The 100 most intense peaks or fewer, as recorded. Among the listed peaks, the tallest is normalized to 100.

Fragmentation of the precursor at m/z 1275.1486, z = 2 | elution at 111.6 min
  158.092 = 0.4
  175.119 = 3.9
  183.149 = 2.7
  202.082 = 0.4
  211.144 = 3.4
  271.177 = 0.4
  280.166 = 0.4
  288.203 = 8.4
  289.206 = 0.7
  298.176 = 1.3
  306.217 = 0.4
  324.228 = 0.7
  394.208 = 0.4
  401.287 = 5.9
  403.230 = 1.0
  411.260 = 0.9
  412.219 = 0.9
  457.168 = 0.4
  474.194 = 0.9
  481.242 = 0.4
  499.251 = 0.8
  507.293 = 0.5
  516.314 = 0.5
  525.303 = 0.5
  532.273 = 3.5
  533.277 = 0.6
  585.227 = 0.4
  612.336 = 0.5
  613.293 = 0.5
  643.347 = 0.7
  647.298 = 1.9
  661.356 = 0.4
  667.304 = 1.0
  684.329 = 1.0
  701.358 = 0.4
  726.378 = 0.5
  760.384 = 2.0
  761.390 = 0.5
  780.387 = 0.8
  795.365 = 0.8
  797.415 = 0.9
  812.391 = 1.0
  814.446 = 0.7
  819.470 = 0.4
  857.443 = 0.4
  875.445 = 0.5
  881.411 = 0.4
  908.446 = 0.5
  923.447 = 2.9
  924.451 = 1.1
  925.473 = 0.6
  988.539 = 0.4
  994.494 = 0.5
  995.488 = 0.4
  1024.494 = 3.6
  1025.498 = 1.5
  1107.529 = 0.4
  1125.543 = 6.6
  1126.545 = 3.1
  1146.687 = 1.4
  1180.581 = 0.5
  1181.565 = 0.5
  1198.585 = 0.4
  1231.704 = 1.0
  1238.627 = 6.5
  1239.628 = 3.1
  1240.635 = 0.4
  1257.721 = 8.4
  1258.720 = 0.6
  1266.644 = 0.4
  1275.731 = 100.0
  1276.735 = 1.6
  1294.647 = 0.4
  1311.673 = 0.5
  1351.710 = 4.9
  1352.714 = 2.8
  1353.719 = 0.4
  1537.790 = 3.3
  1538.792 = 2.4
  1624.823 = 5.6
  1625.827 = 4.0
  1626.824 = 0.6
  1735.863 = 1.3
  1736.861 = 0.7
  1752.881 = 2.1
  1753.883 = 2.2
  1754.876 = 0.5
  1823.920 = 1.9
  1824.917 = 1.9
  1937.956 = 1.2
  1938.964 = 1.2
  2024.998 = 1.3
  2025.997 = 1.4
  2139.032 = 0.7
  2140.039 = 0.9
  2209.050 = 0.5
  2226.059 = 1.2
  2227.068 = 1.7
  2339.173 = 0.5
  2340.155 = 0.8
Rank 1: IPISNSNAQSWLLTTYLDEDLR, 99%
Modifications: none; Chemical formula: C113H177N29O38; Matched intensity: 47%; Bonds covered: 20 of 21; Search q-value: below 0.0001; Source protein: Plastid lipid-associated protein/fibrillin conserved domain-containing protein (KK1_017258, A0A151T6N6); Residues: 267-288; Organism: Cajanus cajan; Neutral mass: 2548.283 Da; Order taken from the database: I1-P2
Peak labels: y1-NH3 at 158.09, y1 at 175.12, a2 at 183.15, internal-SN at 202.08, b2 at 211.14, y2-NH3 at 271.18, internal-PIS-H2O at 280.17, y2 at 288.20, y2 13C at 289.21, internal-PIS at 298.18, b3-H2O at 306.22, b3 at 324.23, y3 at 403.23, b4 at 411.26, internal-PISN at 412.22, internal-PISNS at 499.25, b5-H2O at 507.29, b5 at 525.30, y4 at 532.27, y4 13C at 533.28, b6 at 612.34, internal-PISNSN at 613.29, y5 at 647.30, b7 at 726.38, y6 at 760.38, y6 13C at 761.39, b8-NH3 at 780.39, b8 at 797.42, b9-NH3 at 908.45, y7 at 923.45, y7 13C at 924.45, b9 at 925.47, b10-H2O at 994.49, y8 at 1024.49, y8 13C at 1025.50, y9-H2O at 1107.53, y9 at 1125.54, y9 13C at 1126.55, b11-H2O at 1180.58, b11-NH3 at 1181.57, b11 at 1198.59, y10 at 1238.63, y10 13C at 1239.63, y10 13C2 at 1240.64, precursor-NH3²⁺ at 1266.64, b12-NH3 at 1294.65, b12 at 1311.67, y11 at 1351.71, y11 13C at 1352.71, y11 13C2 at 1353.72, y12 at 1537.79, y12 13C at 1538.79, y13 at 1624.82, y13 13C at 1625.83, y13 13C2 at 1626.82, y14-NH3 at 1735.86, y14-NH3 13C at 1736.86, y14 at 1752.88, y14 13C at 1753.88, y14 13C2 at 1754.88, y15 at 1823.92, y15 13C at 1824.92, y16 at 1937.96, y16 13C at 1938.96, y17 at 2025.00, y17 13C at 2026.00, y18 at 2139.03, y18 13C at 2140.04, y19-NH3 at 2209.05, y19 at 2226.06, y19 13C at 2227.07

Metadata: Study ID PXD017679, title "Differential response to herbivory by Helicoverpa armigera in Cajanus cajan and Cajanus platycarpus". Taxonomy: Cajanus cajan. Experimental condition: material: leaf. Proteins were proteolysed with trypsin. Data were collected on Q Exactive HF.